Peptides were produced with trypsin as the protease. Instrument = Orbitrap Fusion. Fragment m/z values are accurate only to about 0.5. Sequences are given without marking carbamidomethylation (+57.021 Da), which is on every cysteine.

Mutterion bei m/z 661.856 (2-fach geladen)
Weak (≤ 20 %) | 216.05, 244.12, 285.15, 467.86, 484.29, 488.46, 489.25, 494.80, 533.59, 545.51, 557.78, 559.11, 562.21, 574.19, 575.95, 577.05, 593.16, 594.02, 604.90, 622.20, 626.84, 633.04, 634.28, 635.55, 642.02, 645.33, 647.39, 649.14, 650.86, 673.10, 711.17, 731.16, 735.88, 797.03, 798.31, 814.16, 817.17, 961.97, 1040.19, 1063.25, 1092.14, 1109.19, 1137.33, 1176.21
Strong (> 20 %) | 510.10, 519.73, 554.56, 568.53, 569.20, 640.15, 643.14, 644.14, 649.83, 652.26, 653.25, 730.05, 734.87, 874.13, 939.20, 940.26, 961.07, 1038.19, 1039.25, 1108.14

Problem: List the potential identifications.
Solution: NAVVDLHNAELK
Confidence: 99%
Competing matches: none

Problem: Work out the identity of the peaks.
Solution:
- b3, 285.15
- y9²⁺, 519.73
- y10²⁺, 569.20
- y5, 574.19
- b6-H2O, 594.02
- y11²⁺, 604.90
- y6, 711.17
- y8, 939.20
- y9, 1038.19
- y9 isotope, 1039.25
- b10, 1063.25
- y10, 1137.33
- b11, 1176.21